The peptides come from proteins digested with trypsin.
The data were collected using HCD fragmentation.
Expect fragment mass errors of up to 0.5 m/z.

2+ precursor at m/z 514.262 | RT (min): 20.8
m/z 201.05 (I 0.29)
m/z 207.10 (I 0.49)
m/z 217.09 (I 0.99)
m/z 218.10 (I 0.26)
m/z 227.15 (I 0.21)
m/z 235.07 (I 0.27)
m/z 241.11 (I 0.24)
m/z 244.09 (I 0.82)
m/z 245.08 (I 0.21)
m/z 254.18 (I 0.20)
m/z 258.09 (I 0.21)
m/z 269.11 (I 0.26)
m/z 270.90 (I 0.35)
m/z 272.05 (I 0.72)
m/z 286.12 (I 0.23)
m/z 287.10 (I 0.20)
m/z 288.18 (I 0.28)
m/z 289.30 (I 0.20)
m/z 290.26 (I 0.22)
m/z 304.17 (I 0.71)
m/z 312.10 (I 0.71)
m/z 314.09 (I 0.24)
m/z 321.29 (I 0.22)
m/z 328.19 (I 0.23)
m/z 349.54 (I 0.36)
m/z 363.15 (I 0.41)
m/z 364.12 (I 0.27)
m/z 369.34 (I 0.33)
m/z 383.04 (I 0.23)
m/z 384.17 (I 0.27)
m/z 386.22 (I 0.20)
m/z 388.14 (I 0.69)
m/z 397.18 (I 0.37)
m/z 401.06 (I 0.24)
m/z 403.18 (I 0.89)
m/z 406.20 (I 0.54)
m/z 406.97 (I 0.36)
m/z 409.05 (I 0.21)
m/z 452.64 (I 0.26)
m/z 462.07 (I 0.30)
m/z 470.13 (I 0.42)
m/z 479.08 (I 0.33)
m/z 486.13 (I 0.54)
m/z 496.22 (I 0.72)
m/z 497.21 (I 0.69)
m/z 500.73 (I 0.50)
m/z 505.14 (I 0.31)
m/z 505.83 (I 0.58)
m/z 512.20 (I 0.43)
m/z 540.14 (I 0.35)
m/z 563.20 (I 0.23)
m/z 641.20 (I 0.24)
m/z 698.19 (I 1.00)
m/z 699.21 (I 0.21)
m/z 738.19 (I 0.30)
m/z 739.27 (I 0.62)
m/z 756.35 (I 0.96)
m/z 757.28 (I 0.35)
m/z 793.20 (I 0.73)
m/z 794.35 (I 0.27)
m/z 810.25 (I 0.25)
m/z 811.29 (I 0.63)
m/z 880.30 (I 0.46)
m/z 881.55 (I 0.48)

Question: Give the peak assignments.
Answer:
| m/z | ion |
|---|---|
| 290.26 | y2 +DR |
| 403.18 | y3 +L |
| 540.14 | y4 +H |
| 641.20 | y5 +T |
| 321.29 | y5++ |
| 698.19 | y6 +G |
| 811.29 | y7 +L |
| 406.20 | y7++ |
| 217.09 | b2 +SE |
| 738.19 | b7 |
| 505.14 | prec-H2O++ |
| 699.21 | y6 isotope |

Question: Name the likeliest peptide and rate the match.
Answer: SELGTHLDR - 98%

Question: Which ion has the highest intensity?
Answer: The peak at m/z 698.19 is assigned to y6, which represents the last 6 residues (GTHLDR), charge 1+.

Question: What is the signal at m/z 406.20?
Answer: The signal at m/z 406.20 corresponds to y7++, namely the last 7 residues (LGTHLDR), charge 2+.

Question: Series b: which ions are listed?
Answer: b2 and b7.

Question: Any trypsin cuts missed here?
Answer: There are none.